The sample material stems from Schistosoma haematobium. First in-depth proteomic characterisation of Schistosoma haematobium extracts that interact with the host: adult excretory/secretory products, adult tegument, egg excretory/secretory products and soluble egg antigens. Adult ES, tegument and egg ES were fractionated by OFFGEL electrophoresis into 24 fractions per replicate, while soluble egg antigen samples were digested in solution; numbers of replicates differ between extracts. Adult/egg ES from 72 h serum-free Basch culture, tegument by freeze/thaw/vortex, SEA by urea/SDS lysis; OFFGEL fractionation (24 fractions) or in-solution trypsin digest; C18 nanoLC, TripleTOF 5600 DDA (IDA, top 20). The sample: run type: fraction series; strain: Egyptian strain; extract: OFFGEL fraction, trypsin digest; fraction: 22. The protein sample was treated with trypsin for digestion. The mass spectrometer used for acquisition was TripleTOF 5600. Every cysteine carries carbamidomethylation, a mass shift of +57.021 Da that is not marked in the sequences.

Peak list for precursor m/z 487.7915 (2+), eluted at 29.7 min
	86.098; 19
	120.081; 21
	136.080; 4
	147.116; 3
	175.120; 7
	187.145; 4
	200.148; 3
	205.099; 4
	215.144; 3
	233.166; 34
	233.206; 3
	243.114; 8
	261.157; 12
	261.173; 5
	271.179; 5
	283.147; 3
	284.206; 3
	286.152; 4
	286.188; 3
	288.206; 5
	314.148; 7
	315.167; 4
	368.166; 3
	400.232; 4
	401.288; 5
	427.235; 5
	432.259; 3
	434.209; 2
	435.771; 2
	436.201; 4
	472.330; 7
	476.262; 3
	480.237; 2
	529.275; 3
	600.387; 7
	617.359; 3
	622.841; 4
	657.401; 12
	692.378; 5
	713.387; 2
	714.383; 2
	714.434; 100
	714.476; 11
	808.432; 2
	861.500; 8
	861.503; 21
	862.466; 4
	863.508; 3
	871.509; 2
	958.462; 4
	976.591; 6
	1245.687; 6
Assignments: 86.098 [L/I immonium]; 120.081 [F immonium]; 175.120 [y1+]; 205.099 [internal FG]; 233.166 [a2+]; 261.157 [b2+]; 271.179 [y2-NH3+]; 288.206 [y2+]; 314.148 [internal GGQA]; 401.288 [y3+]; 472.330 [y4+]; 600.387 [y5+]; 657.401 [y6+]; 714.434 [y7+]; 861.500 [y8+]
Match: LFGGQAILR (0.99)
PTMs: none
Calculated monoisotopic mass: 973.5709 Da
Explained intensity: 62%
Bonds covered: 8 of 8
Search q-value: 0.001
Measured neutral mass: 973.568 Da
Stretches of unproven order: none